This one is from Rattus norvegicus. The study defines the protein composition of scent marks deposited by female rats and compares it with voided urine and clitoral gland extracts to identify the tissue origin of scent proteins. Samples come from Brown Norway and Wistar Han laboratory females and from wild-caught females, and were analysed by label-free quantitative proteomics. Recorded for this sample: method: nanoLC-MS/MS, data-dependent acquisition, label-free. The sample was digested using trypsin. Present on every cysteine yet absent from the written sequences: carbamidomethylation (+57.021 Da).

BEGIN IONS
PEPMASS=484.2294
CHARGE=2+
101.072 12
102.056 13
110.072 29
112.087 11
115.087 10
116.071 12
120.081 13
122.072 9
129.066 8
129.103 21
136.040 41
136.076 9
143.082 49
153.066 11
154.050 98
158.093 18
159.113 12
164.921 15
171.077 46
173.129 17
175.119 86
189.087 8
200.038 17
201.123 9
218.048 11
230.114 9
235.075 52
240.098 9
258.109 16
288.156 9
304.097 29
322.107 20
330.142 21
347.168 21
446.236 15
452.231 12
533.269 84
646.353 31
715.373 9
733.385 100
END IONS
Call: SM(+15.99)SISVGDR - 99%
Modified residues: oxidation on M2
Monoisotopic mass: 966.4440 Da
Error: +0.2 ppm
Backbone bonds with an ion: 6 of 8
Observed mass: 966.444 Da
Marked peaks: 175.119: y1, 347.168: y3, 446.236: y4, 533.269: y5, 646.353: y6, 733.385: y7, 235.075: b2, 322.107: b3, 158.093: y1-NH3, 330.142: y3-NH3, 715.373: y7-H2O, 171.077: b2-CH4SO, 258.109: b3-CH4SO, 304.097: b3-H2O, 452.231: prec-CH4SO++, 173.129: int(SI-CO), 201.123: int(SI), 288.156: int(SIS), 112.087: imm R-NH3